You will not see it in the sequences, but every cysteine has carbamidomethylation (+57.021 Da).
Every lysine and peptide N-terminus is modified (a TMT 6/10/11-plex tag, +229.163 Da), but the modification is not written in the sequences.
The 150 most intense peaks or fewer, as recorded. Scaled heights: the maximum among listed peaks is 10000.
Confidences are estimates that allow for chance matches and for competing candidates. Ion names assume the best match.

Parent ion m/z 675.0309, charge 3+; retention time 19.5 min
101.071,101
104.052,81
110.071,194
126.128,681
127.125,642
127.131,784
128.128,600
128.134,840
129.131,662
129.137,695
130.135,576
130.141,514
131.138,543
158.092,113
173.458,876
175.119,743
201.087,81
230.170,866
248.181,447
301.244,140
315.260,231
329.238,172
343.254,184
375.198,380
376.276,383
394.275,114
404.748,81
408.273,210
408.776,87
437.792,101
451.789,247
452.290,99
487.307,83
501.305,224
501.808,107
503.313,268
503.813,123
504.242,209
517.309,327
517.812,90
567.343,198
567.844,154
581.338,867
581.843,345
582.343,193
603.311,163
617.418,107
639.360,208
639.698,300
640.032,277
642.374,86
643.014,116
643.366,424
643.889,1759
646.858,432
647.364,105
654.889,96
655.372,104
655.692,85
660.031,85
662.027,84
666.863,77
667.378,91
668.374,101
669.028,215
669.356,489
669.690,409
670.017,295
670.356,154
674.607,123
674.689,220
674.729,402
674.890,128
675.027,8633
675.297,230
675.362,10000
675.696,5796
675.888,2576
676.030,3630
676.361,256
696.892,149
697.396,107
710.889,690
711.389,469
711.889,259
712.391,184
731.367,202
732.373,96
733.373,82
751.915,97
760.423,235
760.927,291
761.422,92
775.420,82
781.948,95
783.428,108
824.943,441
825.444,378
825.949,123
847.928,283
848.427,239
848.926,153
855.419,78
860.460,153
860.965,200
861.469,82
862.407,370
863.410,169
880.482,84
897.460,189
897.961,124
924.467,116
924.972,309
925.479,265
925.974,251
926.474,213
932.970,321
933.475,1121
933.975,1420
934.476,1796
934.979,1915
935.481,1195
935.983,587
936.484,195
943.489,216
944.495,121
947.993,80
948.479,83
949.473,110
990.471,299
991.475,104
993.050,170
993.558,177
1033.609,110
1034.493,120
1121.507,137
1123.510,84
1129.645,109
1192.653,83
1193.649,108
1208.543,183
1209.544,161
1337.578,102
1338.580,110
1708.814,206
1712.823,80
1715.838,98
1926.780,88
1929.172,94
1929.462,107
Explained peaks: 101.071: immonium Q | 104.052: immonium M | 126.128: tag reporter | 127.125: tag reporter | 127.131: tag reporter | 128.128: tag reporter | 128.134: tag reporter | 129.131: tag reporter | 129.137: tag reporter | 130.135: tag reporter | 130.141: tag reporter | 131.138: tag reporter | 158.092: y1-NH3 | 175.119: y1 | 230.170: whole tag | 301.244: a1 | 329.238: b1 | 375.198: y3 | 408.273: b3^2+ | 408.776: b3^2+ isotope | 451.789: b4^2+ | 452.290: b4^2+ isotope | 504.242: y4 | 517.309: b5^2+ | 517.812: b5^2+ isotope | 581.338: b6^2+ | 581.843: b6^2+ isotope | 582.343: b6^2+ 2nd isotope | 603.311: y5 | 646.858: b7^2+ | 647.364: b7^2+ isotope | 669.028: precursor-H2O^3+ | 669.356: precursor-NH3^3+ | 669.690: precursor-NH3^3+ isotope | 675.027: precursor^3+ | 675.362: precursor^3+ isotope | 675.696: precursor^3+ 2nd isotope | 676.030: precursor^3+ 3rd isotope | 710.889: b8^2+ | 711.389: b8^2+ isotope | 711.889: b8^2+ 2nd isotope | 712.391: b8^2+ 3rd isotope | 731.367: y6 | 732.373: y6 isotope | 733.373: y6 2nd isotope | 751.915: b9-NH3^2+ | 760.423: b9^2+ | 760.927: b9^2+ isotope | 761.422: b9^2+ 2nd isotope | 824.943: b10^2+ | 825.444: b10^2+ isotope | 825.949: b10^2+ 2nd isotope | 847.928: y12^2+ | 848.427: y12^2+ isotope | 848.926: y12^2+ 2nd isotope | 860.460: b11^2+ | 860.965: b11^2+ isotope | 861.469: b11^2+ 2nd isotope | 862.407: y7 | 863.410: y7 isotope | 990.471: y8 | 991.475: y8 isotope | 1033.609: b5 | 1121.507: y9 | 1208.543: y10 | 1209.544: y10 isotope | 1337.578: y11 | 1338.580: y11 isotope
Candidate peptides:
1) VKESMQMQVEAER (secure, 99%)
Modified residues: only the fixed ones | Elemental formula: C79[13C]8H149N21[15N]2O27S2 | Theoretical neutral mass: 2022.0644 Da | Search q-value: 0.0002 | From protein: Stomatin-like protein 2, mitochondrial (STOML2, Q9UJZ1) | Protein's organism: Homo sapiens | Neutral mass: 2022.071 Da

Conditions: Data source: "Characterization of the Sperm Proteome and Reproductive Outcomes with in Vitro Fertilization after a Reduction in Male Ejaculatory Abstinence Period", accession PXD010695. Material from Homo sapiens was analysed. The sample: material: sperm from semen; clinical group: normal. The protease used was trypsin. Instrument: Orbitrap Fusion; fragmentation: HCD.